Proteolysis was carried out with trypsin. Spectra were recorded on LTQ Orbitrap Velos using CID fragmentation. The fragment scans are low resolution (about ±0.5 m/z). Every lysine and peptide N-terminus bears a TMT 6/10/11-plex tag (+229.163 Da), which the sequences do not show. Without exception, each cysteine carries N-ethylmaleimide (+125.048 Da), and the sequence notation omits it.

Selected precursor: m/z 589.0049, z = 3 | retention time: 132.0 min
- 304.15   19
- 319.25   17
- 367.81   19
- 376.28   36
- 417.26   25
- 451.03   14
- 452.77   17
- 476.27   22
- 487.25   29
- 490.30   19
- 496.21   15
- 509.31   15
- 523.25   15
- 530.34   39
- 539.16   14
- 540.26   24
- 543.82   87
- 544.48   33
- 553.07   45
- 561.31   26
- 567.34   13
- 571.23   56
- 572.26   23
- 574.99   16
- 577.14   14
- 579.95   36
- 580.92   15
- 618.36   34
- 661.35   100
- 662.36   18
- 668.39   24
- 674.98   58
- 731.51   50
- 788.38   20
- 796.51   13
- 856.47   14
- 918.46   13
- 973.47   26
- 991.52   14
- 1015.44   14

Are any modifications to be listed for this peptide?
No modifications to list.

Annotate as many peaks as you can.
304.15 is y2, 417.26 is y3, 530.34 is y4, 661.35 is y5, 918.46 is y8, 540.26 is b2, 367.81 is b4++, 452.77 is b6++, 991.52 is b7, 496.21 is b7++, 553.07 is b8++, 618.36 is b9++, 674.98 is b10++, 731.51 is b11++, 487.25 is b7-H2O++, 543.82 is b8-H2O++, 662.36 is y5 isotope

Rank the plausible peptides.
{"YFPPLGSIMILER": "almost certain, 99%"}

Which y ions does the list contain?
y2, y3, y4, y5 and y8.

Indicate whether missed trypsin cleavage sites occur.
No missed cleavages.

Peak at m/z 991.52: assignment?
The peak at m/z 991.52 comes from b7, that is, the first 7 residues (YFPPLGS), charge 1+.